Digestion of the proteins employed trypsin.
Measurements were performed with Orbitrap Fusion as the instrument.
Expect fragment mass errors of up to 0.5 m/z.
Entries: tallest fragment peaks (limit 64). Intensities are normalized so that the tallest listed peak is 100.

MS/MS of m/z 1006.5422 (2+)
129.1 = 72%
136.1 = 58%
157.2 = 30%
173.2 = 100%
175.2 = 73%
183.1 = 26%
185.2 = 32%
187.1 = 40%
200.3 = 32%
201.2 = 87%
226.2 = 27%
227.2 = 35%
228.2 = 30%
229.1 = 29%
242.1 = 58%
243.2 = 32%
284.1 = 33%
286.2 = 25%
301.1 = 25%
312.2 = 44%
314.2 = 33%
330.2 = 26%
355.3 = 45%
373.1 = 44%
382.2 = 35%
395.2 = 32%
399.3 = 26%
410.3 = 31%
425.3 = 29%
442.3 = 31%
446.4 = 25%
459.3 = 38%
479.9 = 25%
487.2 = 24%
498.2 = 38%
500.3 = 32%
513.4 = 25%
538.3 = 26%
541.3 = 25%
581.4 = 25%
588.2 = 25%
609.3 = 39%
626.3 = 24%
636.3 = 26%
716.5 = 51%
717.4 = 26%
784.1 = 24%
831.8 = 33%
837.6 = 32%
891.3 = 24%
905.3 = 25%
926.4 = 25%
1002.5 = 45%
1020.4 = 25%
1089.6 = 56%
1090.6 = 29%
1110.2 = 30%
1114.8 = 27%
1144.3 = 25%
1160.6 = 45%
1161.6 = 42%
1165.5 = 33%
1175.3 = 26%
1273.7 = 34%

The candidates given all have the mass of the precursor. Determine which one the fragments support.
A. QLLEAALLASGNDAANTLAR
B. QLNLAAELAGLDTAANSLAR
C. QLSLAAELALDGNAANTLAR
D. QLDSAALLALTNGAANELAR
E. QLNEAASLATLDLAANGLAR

It is A, QLLEAALLASGNDAANTLAR. Looking at matched b and y ions, we get 10 for A, 3 for B, 6 for C, 2 for D and 3 for E.

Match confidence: near certain
Assigned peaks:
y1	175.2
b2	242.1
y11	1089.6
y7	716.5
y10	1002.5
b3	355.3
y12	1160.6
b6-NH3	609.3
y13	1273.7
y1-H2O	157.2
y11 M+1	1090.6
b5-NH3	538.3
y7 M+1	717.4
b6	626.3